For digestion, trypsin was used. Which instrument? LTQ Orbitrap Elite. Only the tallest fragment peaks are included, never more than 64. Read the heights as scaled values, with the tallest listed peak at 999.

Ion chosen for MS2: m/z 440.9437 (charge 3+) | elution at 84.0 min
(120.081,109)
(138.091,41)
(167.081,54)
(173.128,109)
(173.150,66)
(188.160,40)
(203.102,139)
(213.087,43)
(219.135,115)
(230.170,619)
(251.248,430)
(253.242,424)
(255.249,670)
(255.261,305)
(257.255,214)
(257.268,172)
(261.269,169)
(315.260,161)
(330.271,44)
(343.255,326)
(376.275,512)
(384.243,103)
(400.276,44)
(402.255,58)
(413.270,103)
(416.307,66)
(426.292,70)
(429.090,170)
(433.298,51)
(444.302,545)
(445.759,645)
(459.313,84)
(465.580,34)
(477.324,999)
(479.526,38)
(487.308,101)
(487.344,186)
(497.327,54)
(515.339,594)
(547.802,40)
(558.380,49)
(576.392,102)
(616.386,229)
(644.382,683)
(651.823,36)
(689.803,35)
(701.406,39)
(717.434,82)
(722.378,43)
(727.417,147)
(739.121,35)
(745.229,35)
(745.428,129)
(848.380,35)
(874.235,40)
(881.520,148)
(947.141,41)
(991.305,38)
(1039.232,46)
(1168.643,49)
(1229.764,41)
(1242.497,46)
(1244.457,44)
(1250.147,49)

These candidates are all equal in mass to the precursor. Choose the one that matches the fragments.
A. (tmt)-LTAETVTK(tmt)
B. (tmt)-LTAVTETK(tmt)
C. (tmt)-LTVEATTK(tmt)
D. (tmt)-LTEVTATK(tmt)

A, (tmt)-LTAETVTK(tmt).

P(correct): 99%
Fragment ions: intact tag = 230.17, a1 = 315.26, b1 = 343.26, y1 = 376.28, a2 = 416.31, b2-H2O = 426.29, b2 = 444.30, y2-H2O = 459.31, y2 = 477.32, a3 = 487.34, b3-H2O = 497.33, b3 = 515.34, y3-H2O = 558.38, y3 = 576.39, a4 = 616.39, b4 = 644.38, a5 = 717.43, b5-H2O = 727.42, b5 = 745.43